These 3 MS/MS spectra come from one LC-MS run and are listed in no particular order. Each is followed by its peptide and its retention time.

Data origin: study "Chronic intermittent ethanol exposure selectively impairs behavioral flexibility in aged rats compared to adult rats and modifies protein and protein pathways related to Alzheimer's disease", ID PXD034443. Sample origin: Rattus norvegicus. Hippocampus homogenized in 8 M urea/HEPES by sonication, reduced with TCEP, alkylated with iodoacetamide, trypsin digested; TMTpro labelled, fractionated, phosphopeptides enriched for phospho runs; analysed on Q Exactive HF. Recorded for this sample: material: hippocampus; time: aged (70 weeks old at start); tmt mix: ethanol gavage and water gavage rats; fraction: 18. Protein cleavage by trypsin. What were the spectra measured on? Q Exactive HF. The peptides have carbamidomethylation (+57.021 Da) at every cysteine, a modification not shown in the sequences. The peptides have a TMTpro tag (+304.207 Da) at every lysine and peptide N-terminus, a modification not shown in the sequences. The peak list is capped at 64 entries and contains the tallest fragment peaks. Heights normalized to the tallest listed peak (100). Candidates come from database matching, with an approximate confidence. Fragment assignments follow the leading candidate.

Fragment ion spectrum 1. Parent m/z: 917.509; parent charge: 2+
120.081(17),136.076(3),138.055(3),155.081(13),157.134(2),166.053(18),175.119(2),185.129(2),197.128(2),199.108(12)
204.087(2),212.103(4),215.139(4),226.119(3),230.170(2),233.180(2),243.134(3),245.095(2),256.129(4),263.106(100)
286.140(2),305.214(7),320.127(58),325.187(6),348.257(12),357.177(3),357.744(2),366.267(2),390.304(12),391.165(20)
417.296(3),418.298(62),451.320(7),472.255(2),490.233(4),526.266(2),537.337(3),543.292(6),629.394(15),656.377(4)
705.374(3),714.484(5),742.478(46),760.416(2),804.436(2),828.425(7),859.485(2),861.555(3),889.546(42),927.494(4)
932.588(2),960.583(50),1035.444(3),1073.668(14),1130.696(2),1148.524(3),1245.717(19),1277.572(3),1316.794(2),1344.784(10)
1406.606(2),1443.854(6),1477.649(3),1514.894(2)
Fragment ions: imm. F = 120.081, internal GP = 155.081, internal AI-CO = 157.134, y1 = 166.053, internal AI = 185.129, y2-CH4SO = 199.108, internal PN = 212.103, internal AGP = 226.119, y2-H2O = 245.095, y3-CH4SO = 256.129, y2 = 263.106, internal IGD = 286.140, whole tag = 305.214, y3 = 320.127, internal PNI = 325.187, internal AIGD = 357.177, a1 = 390.304, y4 = 391.165, b1 = 418.298, internal PNIF = 472.255, y5 = 490.233, internal PNIFA = 543.292, b3 = 629.394, internal PNIFAI = 656.377, a4 = 714.484, b4 = 742.478, a5 = 861.555, b5 = 889.546, a6 = 932.588, b6 = 960.583, b7 = 1073.668, b8 = 1130.696, b9 = 1245.717, a10 = 1316.794, b10 = 1344.784, b11 = 1443.854, b12 = 1514.894
Top hit: IPNIFAIGDVVAGPM[+15.9949] (95%)
Elution time: 106.6 minutes

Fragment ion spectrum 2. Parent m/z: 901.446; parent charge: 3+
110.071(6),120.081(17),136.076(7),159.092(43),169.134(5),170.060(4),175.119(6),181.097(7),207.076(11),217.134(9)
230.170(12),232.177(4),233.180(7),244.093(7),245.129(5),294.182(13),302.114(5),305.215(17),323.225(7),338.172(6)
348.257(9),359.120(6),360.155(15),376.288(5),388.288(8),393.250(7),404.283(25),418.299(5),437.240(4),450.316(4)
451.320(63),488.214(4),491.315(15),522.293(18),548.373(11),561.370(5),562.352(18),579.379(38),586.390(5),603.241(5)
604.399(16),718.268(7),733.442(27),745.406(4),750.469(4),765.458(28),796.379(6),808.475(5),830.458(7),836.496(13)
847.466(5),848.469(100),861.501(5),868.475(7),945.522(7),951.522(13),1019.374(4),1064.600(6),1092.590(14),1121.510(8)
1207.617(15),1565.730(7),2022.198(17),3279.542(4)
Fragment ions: imm. F = 120.081, imm. W = 159.092, internal PF-CO = 217.134, internal DQ = 244.093, internal PF = 245.129, internal DW = 302.114, whole tag = 305.215, internal DQD = 359.120, internal DPF = 360.155, a1 = 376.288, b1 = 404.283, y1 = 451.320, internal PFDQ = 488.214, b2 = 491.315, y2-H2O = 561.370, y2-NH3 = 562.352, y2 = 579.379, b3-H2O = 586.390, internal PFDQD = 603.241, b3 = 604.399, internal PFDQDD = 718.268, b4 = 733.442, y3 = 765.458, b5-H2O = 830.458, y4 = 836.496, b5 = 848.469, b6 = 945.522, y5 = 951.522, a7 = 1064.600, b7 = 1092.590, b8 = 1207.617, b11 = 1565.730
Top hit: VSIEDPFDQDDWDAWQK (99%)
Elution time: 95.3 minutes

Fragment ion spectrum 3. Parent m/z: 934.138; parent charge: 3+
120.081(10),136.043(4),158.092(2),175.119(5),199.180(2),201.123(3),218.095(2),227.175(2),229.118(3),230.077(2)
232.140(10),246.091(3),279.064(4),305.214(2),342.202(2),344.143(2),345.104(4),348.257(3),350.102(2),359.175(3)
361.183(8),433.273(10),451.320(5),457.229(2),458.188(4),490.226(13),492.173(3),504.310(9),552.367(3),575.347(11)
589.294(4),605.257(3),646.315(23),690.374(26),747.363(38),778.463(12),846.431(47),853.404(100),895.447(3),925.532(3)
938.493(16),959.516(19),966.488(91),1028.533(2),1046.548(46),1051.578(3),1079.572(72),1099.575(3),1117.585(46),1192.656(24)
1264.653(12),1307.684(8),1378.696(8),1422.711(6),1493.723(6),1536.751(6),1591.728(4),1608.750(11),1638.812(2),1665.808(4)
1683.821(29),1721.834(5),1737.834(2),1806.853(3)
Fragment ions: imm. F = 120.081, y1-NH3 = 158.092, y1 = 175.119, internal IL-CO = 199.180, internal SI = 201.123, internal IL = 227.175, internal LD = 229.118, internal DN = 230.077, y2 = 232.140, internal DM[+31.9898] = 279.064, whole tag = 305.214, internal LLD = 342.202, internal LDD = 344.143, internal DDN = 345.104, internal ADM[+31.9898] = 350.102, y3 = 361.183, b1 = 433.273, internal LLDD = 457.229, internal LDDN = 458.188, y4 = 490.226, internal DDNF = 492.173, b2 = 504.310, b3 = 575.347, y5 = 589.294, y6 = 646.315, b4 = 690.374, y7 = 747.363, y8 = 846.431, b5 = 853.404, a6 = 938.493, y9 = 959.516, b6 = 966.488, y10-H2O = 1028.533, y10 = 1046.548, a7 = 1051.578, b7 = 1079.572, y11-H2O = 1099.575, y11 = 1117.585, b8 = 1192.656, y12 = 1264.653, b9 = 1307.684, y13 = 1378.696, b10 = 1422.711, y14 = 1493.723, b11 = 1536.751, y15-NH3 = 1591.728, y15 = 1608.750, b12-H2O = 1665.808, b12 = 1683.821, y16 = 1721.834, b13-NH3 = 1737.834
Top hit: QAADM[+31.9898]ILLDDNFASIVTGVEEGR (90%)
Elution time: 100.8 minutes